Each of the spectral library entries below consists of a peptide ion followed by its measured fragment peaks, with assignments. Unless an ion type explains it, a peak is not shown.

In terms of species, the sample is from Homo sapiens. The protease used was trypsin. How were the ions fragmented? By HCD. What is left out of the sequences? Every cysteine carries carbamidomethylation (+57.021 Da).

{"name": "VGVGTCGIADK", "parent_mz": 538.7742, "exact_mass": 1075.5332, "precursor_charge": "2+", "mz": [129.102, 130.086, 147.113, 157.097, 262.139, 333.177, 503.283, 663.314, 746.351, 821.382, 977.472], "abundance": [100, 31, 97, 28, 16, 22, 17, 27, 44, 70, 39], "ion": ["a2", "y1-NH3", "y1", "b2", "y2", "y3", "y5", "y6", "y7-H2O", "y8", "y10"]}
Posterior probability: 99%